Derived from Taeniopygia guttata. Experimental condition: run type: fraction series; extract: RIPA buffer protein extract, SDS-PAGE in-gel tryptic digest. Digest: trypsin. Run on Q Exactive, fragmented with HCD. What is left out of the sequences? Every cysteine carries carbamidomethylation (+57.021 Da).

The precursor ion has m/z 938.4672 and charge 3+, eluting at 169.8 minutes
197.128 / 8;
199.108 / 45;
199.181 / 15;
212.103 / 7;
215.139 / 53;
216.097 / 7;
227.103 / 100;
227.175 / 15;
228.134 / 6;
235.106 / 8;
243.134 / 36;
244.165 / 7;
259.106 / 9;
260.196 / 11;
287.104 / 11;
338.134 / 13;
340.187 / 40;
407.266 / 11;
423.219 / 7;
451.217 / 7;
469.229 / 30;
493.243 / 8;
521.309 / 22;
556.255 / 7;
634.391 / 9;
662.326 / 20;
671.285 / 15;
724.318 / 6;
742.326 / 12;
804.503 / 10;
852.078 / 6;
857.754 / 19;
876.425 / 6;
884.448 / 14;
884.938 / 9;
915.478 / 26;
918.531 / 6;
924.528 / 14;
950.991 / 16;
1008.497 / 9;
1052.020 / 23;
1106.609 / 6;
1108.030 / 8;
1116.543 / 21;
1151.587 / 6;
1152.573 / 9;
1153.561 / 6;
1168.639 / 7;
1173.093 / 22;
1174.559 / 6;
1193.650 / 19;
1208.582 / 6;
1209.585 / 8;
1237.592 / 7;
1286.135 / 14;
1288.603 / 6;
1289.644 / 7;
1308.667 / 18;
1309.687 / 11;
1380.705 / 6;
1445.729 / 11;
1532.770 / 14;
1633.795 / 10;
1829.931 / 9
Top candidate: IEPELESDAPVTSHDSSTNGLINFIK, probability 99%
Precursor error: +1.1 ppm
Intensity explained: 74%
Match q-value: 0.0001
Neutral mass: 2812.380 Da
Order taken from the database: I1-E2, P10-V11, S17-T18, G20-L21, I25-K26
What each peak is: 260.196 y2, 407.266 y3, 521.309 y4, 634.391 y5, 804.503 y7, 918.531 y8, 1106.609 y10, 1193.650 y11, 1308.667 y12, 1445.729 y13, 1532.770 y14, 1633.795 y15, 1829.931 y17, 915.478 y17^2, 950.991 y18^2, 1008.497 y19^2, 1052.020 y20^2, 1116.543 y21^2, 1173.093 y22^2, 1237.592 y23^2, 1286.135 y24^2, 857.754 y24^3, 243.134 b2, 340.187 b3, 469.229 b4, 1108.030 y21-17^2, 451.217 b4-18, 215.139 a2, 197.128 internal PV, 199.108 internal EP-28, 199.181 internal LI-28, 216.097 internal TN, 227.103 internal EP, 227.175 internal LI, 228.134 internal IN, 671.285 internal PELESD